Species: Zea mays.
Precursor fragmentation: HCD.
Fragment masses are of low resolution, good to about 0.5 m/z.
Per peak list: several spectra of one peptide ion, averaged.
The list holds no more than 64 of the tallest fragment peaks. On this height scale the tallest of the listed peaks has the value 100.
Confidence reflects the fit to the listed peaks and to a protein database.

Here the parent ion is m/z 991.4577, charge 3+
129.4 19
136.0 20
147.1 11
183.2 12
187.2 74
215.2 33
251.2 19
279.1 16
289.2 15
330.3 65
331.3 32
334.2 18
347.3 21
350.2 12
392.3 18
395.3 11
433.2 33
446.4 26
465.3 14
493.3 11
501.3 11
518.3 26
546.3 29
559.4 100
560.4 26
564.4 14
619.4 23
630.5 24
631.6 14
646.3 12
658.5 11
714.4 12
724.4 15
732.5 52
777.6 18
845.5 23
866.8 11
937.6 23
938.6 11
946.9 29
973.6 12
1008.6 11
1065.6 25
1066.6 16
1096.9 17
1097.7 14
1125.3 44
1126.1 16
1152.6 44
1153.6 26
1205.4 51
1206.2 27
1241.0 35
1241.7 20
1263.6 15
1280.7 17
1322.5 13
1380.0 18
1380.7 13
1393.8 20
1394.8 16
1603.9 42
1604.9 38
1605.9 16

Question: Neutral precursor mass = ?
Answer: Subtract 1.00728 from the m/z and multiply the result by 3: 2971.351 Da.

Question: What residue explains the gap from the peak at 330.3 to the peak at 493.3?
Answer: A residue mass of 163.1, that of tyrosine (Y), matches the observed gap of 163.0.

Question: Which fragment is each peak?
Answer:
147.1  y1 +K
347.3  y3 +TV
559.4  y5 +PD
630.5  y6 +A
777.6  y7 +F
937.6  y8 +C[Carbamidomethyl]
1008.6  y9 +A
1065.6  y10 +G
1152.6  y11 +S
1280.7  y12 +Q
1393.8  y13 +L
1603.9  y15 +PI
866.8  y16++ +K
946.9  y17++ +C[Carbamidomethyl]
1096.9  y21++
1125.3  y22++ +G
1205.4  y23++ +C[Carbamidomethyl]
1241.0  y24++ +A
1322.5  y25++ +Y
1380.0  y26++ +D
215.2  b2 +TL
330.3  b3 +D
493.3  b4 +Y
564.4  b5 +A
724.4  b6 +C[Carbamidomethyl]
1241.7  b12
1263.6  y12-NH3
546.3  b5-H2O
187.2  a2
465.3  a4
136.0  Imm-Y
560.4  y5 iso1
938.6  y8 iso1
1066.6  y10 iso1
1153.6  y11 iso1
1394.8  y13 iso1
1604.9  y15 iso1

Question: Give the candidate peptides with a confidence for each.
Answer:
- TLDYAC[Carbamidomethyl]GGGADC[Carbamidomethyl]KPILQSGAC[Carbamidomethyl]FAPDTVK (almost certain)